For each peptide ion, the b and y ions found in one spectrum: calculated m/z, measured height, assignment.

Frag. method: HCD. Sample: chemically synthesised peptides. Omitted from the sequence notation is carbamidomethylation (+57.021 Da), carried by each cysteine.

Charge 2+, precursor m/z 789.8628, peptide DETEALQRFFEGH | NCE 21
1423.649 | 19 [b12]; 1366.627 | 38 [b11]; 1237.585 | 28 [b10]; 1104.558 | 12 [y9]; 1090.516 | 20 [b9];
1033.521 | 17 [y8]; 943.448 | 18 [b8]; 920.437 | 36 [y7]; 792.379 | 26 [y6]; 732.349 | 78 [y12^2];
667.828 | 78 [y11^2]; 659.288 | 12 [b6]; 636.278 | 17 [y5]; 617.304 | 20 [y10^2]; 552.783 | 12 [y9^2];
546.204 | 23 [b5]; 517.264 | 6 [y8^2]; 489.209 | 27 [y4]; 475.167 | 11 [b4]; 346.124 | 13 [b3];
342.141 | 52 [y3]; 245.077 | 11 [b2]; 213.098 | 100 [y2]; 156.077 | 92 [y1]

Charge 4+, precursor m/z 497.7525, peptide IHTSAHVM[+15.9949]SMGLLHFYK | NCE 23
877.493 | 3 [y7]; 707.388 | 4 [y5]; 697.850 | 7 [b13^2]; 671.338 | 5 [y11^2]; 647.326 | 3 [b6];
641.308 | 14 [b12^2]; 625.640 | 20 [y16^3]; 621.804 | 4 [y10^2]; 614.632 | 8 [b16^3]; 594.303 | 14 [y4];
584.766 | 12 [b11^2]; 579.953 | 100 [y15^3]; 560.278 | 4 [b15^3]; 548.286 | 2 [y9^2]; 546.271 | 7 [y14^3];
511.255 | 9 [b14^3]; 490.735 | 3 [b9^2]; 457.245 | 3 [y3]; 447.895 | 7 [y11^3]; 439.250 | 4 [y7^2];
414.872 | 2 [y10^3]; 373.701 | 2 [b7^2]; 354.197 | 4 [y5^2]; 324.167 | 3 [b6^2]; 310.176 | 2 [y2];
297.655 | 8 [y4^2]; 251.150 | 26 [b2]; 147.113 | 3 [y1]

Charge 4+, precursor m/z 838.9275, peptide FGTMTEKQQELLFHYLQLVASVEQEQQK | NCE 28
1406.698 | 4 [b12]; 1189.614 | 15 [b20^2]; 1145.580 | 18 [y10]; 1104.562 | 79 [b18^2]; 1069.532 | 6 [b27^3];
1048.020 | 100 [b17^2]; 1046.511 | 58 [y9]; 1016.522 | 4 [y25^3]; 983.990 | 32 [b16^2]; 975.474 | 54 [y8];
974.002 | 5 [y16^2]; 927.448 | 17 [b15^2]; 888.442 | 25 [y7]; 855.445 | 3 [b22^3]; 853.446 | 5 [y21^3];
845.917 | 12 [b14^2]; 822.423 | 5 [b21^3]; 795.371 | 4 [b7]; 793.412 | 6 [b20^3]; 789.374 | 81 [y6];
699.015 | 16 [b17^3]; 667.276 | 3 [b6]; 660.331 | 36 [y5]; 656.329 | 4 [b16^3]; 647.311 | 7 [b11^2];
590.769 | 3 [b10^2]; 532.273 | 21 [y4]; 523.759 | 3 [y9^2]; 488.241 | 6 [y8^2]; 444.725 | 7 [y7^2];
437.185 | 3 [b4]; 403.230 | 12 [y3]; 395.190 | 4 [y6^2]; 306.145 | 10 [b3]; 275.171 | 8 [y2];
205.097 | 5 [b2]; 147.113 | 14 [y1]

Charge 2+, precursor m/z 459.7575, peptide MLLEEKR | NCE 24
787.467 | 20 [y6]; 674.383 | 100 [y5]; 616.301 | 1 [b5]; 561.299 | 37 [y4]; 487.258 | 2 [b4];
432.257 | 11 [y3]; 394.237 | 28 [y6^2]; 372.702 | 1 [b6^2]; 358.216 | 6 [b3]; 337.695 | 37 [y5^2];
303.214 | 6 [y2]; 281.153 | 1 [y4^2]; 245.132 | 44 [b2]; 175.119 | 7 [y1]

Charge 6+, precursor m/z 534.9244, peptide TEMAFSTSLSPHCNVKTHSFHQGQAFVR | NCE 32
958.471 | 20 [y16^2]; 805.432 | 31 [y7]; 784.059 | 17 [y20^3]; 746.364 | 63 [y19^3]; 717.354 | 93 [y18^3];
707.852 | 33 [y12^2]; 685.003 | 88 [y17^3]; 677.373 | 54 [y6]; 657.329 | 37 [y11^2]; 639.316 | 29 [y16^3];
620.352 | 24 [y5]; 588.799 | 27 [y10^2]; 545.283 | 9 [y9^2]; 492.293 | 31 [y4]; 472.237 | 32 [y12^3];
471.749 | 38 [y8^2]; 433.175 | 59 [b4]; 421.256 | 21 [y3]; 403.219 | 8 [y7^2]; 362.138 | 52 [b3];
274.187 | 11 [y2]; 231.098 | 100 [b2]; 175.119 | 55 [y1]

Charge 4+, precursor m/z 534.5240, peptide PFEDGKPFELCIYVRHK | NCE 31
975.519 | 10 [y7]; 926.459 | 9 [b15^2]; 881.459 | 18 [y14^2]; 815.489 | 17 [y6]; 731.387 | 100 [y11^2];
717.342 | 15 [b12^2]; 702.405 | 47 [y5]; 682.861 | 24 [y10^2]; 680.012 | 59 [y16^3]; 660.800 | 11 [b11^2];
630.989 | 31 [y15^3]; 617.975 | 11 [b15^3]; 609.327 | 28 [y9^2]; 587.975 | 17 [y14^3]; 580.785 | 10 [b10^2];
549.633 | 12 [y13^3]; 546.219 | 9 [b5]; 544.805 | 11 [y8^2]; 539.341 | 30 [y4]; 524.243 | 13 [b9^2];
489.198 | 27 [b4]; 488.263 | 64 [y7^2]; 487.927 | 52 [y11^3]; 440.273 | 14 [y3]; 374.171 | 33 [b3];
351.706 | 7 [y5^2]; 337.661 | 4 [b6^2]; 284.172 | 4 [y2]; 245.128 | 51 [b2]; 147.113 | 26 [y1]

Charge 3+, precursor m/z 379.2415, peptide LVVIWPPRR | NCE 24
824.489 | 1 [y6]; 711.405 | 5 [y5]; 525.326 | 14 [y4]; 511.817 | 23 [y8^2]; 462.282 | 100 [y7^2];
428.273 | 2 [y3]; 412.748 | 15 [y6^2]; 356.206 | 20 [y5^2]; 312.228 | 2 [b3]; 263.166 | 12 [y4^2];
213.160 | 15 [b2]; 175.119 | 4 [y1]

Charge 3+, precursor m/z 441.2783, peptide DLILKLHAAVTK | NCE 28
867.541 | 10 [y8]; 739.446 | 18 [y7]; 626.362 | 13 [y6]; 603.900 | 3 [y11^2]; 588.361 | 3 [b11^2];
547.358 | 100 [y10^2]; 537.837 | 3 [b10^2]; 490.816 | 76 [y9^2]; 489.303 | 13 [y5]; 452.784 | 2 [b8^2];
434.274 | 31 [y8^2]; 418.266 | 6 [y4]; 417.266 | 3 [b7^2]; 370.227 | 4 [y7^2]; 347.229 | 4 [y3];
342.202 | 9 [b3]; 313.685 | 3 [y6^2]; 248.160 | 7 [y2]; 229.118 | 31 [b2]; 147.113 | 12 [y1]

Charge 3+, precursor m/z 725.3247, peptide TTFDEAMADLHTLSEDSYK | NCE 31
1580.726 | 7 [y14]; 1509.689 | 13 [y13]; 1378.649 | 49 [y12]; 1307.611 | 34 [y11]; 1192.584 | 29 [y10];
1079.500 | 71 [y9]; 1036.959 | 8 [y18^2]; 986.436 | 100 [y17^2]; 942.441 | 91 [y8]; 912.901 | 100 [y16^2];
855.388 | 58 [y15^2]; 841.394 | 39 [y7]; 790.867 | 72 [y14^2]; 755.348 | 52 [y13^2]; 728.310 | 43 [y6];
689.828 | 38 [y12^2]; 665.278 | 6 [b6]; 654.309 | 17 [y11^2]; 641.278 | 8 [y5]; 596.796 | 28 [y10^2];
540.254 | 27 [y9^2]; 512.235 | 19 [y4]; 465.198 | 11 [b4]; 397.208 | 49 [y3]; 310.176 | 20 [y2];
203.103 | 95 [b2]; 147.113 | 33 [y1]

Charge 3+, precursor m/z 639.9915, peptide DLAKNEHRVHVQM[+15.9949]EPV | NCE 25
1063.564 | 1 [b9]; 855.403 | 1 [y7]; 852.418 | 100 [b14^2]; 845.428 | 7 [y14^2]; 809.910 | 2 [y13^2];
808.395 | 1 [b7]; 787.896 | 13 [b13^2]; 745.862 | 2 [y12^2]; 714.379 | 11 [b12^2]; 671.336 | 2 [b6];
650.349 | 10 [b11^2]; 624.319 | 3 [y10^2]; 600.815 | 6 [b10^2]; 532.286 | 1 [b9^2]; 491.217 | 1 [y4];
482.752 | 1 [b8^2]; 344.182 | 2 [y3]; 229.118 | 2 [b2]; 215.139 | 66 [y2]; 118.086 | 1 [y1]

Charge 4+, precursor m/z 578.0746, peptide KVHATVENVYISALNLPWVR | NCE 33
1412.753 | 1 [b13]; 1254.684 | 2 [b11]; 1141.600 | 6 [b10]; 1055.600 | 3 [y9]; 978.537 | 10 [b9];
968.568 | 1 [y8]; 897.531 | 3 [y7]; 879.468 | 5 [b8]; 820.444 | 3 [b15^2]; 784.446 | 19 [y6];
765.425 | 3 [b7]; 763.422 | 5 [b14^2]; 706.880 | 7 [b13^2]; 671.362 | 8 [b12^2]; 670.404 | 9 [y5];
636.383 | 2 [b6]; 627.846 | 10 [b11^2]; 571.304 | 18 [b10^2]; 557.319 | 100 [y4]; 489.772 | 24 [b9^2];
460.267 | 11 [y3]; 440.238 | 10 [b8^2]; 436.267 | 1 [b4]; 383.216 | 3 [b7^2]; 381.205 | 1 [b10^3];
365.230 | 2 [b3]; 335.705 | 1 [y5^2]; 279.163 | 24 [y4^2]; 274.187 | 3 [y2]; 175.119 | 7 [y1]